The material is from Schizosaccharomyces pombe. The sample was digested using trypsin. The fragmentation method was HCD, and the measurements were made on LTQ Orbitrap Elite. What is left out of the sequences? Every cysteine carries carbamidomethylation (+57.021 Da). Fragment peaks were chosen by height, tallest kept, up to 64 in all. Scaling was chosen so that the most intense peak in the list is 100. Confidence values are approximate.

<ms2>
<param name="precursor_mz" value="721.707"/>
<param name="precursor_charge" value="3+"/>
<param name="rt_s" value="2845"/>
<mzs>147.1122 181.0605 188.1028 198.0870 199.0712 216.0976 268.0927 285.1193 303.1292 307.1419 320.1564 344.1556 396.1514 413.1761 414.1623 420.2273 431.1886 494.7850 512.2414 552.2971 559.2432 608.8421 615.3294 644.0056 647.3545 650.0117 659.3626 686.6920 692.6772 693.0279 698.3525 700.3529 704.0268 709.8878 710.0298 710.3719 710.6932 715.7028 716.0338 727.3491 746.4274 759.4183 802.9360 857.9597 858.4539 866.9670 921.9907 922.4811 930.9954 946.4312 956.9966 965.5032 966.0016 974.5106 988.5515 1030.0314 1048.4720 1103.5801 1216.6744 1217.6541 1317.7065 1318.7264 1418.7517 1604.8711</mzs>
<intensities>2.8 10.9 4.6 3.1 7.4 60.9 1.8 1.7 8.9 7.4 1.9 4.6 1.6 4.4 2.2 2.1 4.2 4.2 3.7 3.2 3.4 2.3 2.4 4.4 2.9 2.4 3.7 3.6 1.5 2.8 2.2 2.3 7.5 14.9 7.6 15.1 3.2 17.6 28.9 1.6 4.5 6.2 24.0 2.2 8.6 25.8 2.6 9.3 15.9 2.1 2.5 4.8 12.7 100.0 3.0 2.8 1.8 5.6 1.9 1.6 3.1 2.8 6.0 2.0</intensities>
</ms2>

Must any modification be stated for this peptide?
The answer is no.

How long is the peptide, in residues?
The peptide is 19 residues long.

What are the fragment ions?
y17²⁺ at 974.51, b2 at 216.10, precursor-NH3³⁺ at 716.03, y15²⁺ at 866.97, y14²⁺ at 802.94, precursor-H2O³⁺ at 715.70, y16²⁺ at 931.00, y12²⁺ at 709.89, y17-NH3²⁺ at 966.00, y16-NH3²⁺ at 922.48, b3 at 303.13, y15-NH3²⁺ at 858.45, b2-NH3 at 199.07, y2 at 307.14, y13²⁺ at 759.42, y12 at 1418.75, y9 at 1103.58, y17-H2O²⁺ at 965.50, a2 at 188.10, int(QSQ) at 344.16, y6 at 746.43, b4-H2O at 413.18, b4 at 431.19, y8²⁺ at 494.79, y11²⁺ at 659.36, b5 at 559.24, y9²⁺ at 552.30, y11 at 1317.71, b2-H2O at 198.09, y8 at 988.55, y5 at 647.35, y18-NH3²⁺ at 1030.03, y1 at 147.11, y16-H2O²⁺ at 921.99, y17³⁺ at 650.01, y10²⁺ at 608.84, b13-H2O²⁺ at 700.35, y15-H2O²⁺ at 857.96, b4-NH3 at 414.16, y3 at 420.23, y14 at 1604.87, y10 at 1216.67, b3-H2O at 285.12, b7-H2O at 727.35

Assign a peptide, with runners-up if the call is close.
SQSQQSVTTIDNKVNLLCK - near certain